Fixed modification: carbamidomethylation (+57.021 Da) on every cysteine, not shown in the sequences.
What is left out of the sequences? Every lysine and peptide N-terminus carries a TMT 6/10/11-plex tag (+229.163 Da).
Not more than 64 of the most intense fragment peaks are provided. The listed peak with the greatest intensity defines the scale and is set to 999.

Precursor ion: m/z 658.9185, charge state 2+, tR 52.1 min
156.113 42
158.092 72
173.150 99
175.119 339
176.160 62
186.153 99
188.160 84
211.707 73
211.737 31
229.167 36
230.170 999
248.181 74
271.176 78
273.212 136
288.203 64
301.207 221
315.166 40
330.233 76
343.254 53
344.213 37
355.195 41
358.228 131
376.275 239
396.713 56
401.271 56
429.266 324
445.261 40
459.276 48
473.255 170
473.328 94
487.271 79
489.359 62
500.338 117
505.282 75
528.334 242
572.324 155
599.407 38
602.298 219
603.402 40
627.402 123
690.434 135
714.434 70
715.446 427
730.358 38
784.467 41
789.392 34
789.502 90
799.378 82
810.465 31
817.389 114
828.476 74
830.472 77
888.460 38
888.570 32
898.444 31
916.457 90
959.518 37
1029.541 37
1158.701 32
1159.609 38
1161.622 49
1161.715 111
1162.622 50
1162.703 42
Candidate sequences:
1. AQVVSNLK (confidence 0.99)
Molecular formula: C53[13C]8H107N13[15N]2O16
Monoisotopic mass: 1315.8229 Da
Precursor error: -0.4 ppm
Explained intensity: 45%
Protein: Talin-1 (Tln1, P26039)
Species: Mus musculus
Order not fixed by the main ion series: none
Labelled peaks: 230.170: cleaved tag; 429.266: b(2); 528.334: b(3); 376.275: y(1); 301.207: b(1); 273.212: a(1); 690.434: y(4); 627.402: b(4); 500.338: a(3); 789.502: y(5); 828.476: b(6); 714.434: b(5); 489.359: y(2); 401.271: a(2); 315.166: internal SNL; 603.402: y(3); 599.407: a(4); 888.570: y(6); 810.465: b(6)-H2O

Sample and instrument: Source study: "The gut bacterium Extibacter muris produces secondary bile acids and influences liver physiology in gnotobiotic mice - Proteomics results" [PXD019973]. The sample was prepared from Mus musculus. Liver lysed in urea/CHAPS buffer, desalted, TMT-10-plex labelled; nano-UPLC (C18, 150 min gradient) on Q Exactive HF; search against mouse UniProt in ProteomeDiscoverer 2.2. Recorded for this sample: material: liver. Proteolysis: trypsin. The mass spectrometer used for acquisition was Q Exactive HF.